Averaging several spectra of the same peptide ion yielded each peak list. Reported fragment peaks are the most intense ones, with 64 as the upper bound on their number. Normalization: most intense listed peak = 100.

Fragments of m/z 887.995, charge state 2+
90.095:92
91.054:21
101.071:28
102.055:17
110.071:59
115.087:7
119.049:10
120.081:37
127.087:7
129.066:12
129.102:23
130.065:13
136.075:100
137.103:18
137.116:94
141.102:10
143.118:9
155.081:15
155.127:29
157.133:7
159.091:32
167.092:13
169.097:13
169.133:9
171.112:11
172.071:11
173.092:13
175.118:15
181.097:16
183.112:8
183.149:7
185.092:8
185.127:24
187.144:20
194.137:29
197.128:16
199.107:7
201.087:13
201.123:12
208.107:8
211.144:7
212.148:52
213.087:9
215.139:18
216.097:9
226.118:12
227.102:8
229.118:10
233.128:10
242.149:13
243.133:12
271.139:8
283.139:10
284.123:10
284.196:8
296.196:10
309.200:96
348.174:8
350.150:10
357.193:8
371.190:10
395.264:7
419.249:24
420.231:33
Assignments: 101.071 -> imm Q | 102.055 -> imm E | 136.075 -> imm Y | 137.116 -> y1-H2O+ | 155.127 -> y1+ | 159.091 -> imm W | 194.137 -> b2+ | 212.148 -> y2+ | 271.139 -> GNV internal | 283.139 -> QPG internal | 284.196 -> VAL internal | 309.200 -> y3+ | 348.174 -> b4-NH3+ | 357.193 -> WVA internal | 419.249 -> y4-H2O+ | 420.231 -> y4-NH3+
ID: GK[Label:13C(6)15N(2)]GNVEYWVALIQPGK[Label:13C(6)15N(2)] (good)
PTMs: a heavy SILAC label on K2 and a heavy SILAC label on K16
Formula: C70[13C]12H127N17[15N]4O22
Cleavages seen: 4 of 15
Order not shown by the fragments: G1-K2, G3-Q13

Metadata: Species sampled: Escherichia coli. Fragmentation | HCD.